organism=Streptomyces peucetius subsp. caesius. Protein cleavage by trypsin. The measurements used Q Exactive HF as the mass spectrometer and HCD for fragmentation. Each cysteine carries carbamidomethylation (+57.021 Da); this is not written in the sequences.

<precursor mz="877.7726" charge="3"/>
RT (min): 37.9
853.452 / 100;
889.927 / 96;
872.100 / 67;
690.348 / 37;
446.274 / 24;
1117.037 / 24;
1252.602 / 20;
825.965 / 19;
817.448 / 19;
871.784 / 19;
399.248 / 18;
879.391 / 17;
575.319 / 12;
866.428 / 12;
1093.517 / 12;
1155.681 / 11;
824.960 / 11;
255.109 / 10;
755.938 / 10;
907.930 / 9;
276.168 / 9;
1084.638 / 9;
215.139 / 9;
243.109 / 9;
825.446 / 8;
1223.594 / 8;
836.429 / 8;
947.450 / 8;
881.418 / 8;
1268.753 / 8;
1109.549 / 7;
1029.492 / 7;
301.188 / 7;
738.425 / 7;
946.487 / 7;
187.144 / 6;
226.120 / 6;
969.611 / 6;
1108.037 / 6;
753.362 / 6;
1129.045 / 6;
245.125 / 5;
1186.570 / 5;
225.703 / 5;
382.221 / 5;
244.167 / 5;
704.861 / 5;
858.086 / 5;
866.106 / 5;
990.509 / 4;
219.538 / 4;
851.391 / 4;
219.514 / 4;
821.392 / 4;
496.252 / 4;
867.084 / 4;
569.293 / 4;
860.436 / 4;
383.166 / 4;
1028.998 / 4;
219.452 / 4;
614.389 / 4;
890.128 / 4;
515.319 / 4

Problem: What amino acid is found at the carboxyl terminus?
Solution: Arginine [R].

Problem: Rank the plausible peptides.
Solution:
1. NKRPLEDHFDRNYELEEALSR, probability 0.99

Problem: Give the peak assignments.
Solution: 853.452 (b_7) | 889.927 (y_14(2+)) | 872.100 (prec-NH3(3+)) | 690.348 (y_11(2+)) | 446.274 (y_4) | 1117.037 (y_18(2+)) | 1252.602 (b_10) | 817.448 (y_7) | 399.248 (b_3) | 575.319 (y_5) | 1093.517 (b_17(2+)) | 907.930 (b_14(2+)) | 1223.594 (y_10) | 836.429 (b_7-NH3) | 947.450 (y_15(2+)) | 881.418 (y_14-NH3(2+)) | 1109.549 (y_9) | 1029.492 (b_16(2+) M+1) | 738.425 (b_6) | 946.487 (y_8) | 226.120 (b_2-NH3) | 1108.037 (y_18-H2O(2+)) | 753.362 (b_12-NH3(2+)) | 1129.045 (b_18(2+)) | 245.125 (y_2-NH3) | 1186.570 (y_19-NH3(2+)) | 382.221 (b_3-NH3) | 704.861 (b_11(2+)) | 990.509 (b_8) | 821.392 (y_13(2+)) | 569.293 (b_9(2+)) | 1028.998 (b_16(2+))

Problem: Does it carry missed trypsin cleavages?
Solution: Uncut after K2 and R11; total 2.

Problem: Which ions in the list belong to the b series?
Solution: b3, b6, b7, b8, b9, b10, b11, b14, b16, b17 and b18.

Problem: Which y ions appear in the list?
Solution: y4, y5, y7, y8, y9, y10, y11, y13, y14, y15 and y18.

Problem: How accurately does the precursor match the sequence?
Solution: m/z (calc) = 877.7685; error = +4.6 ppm.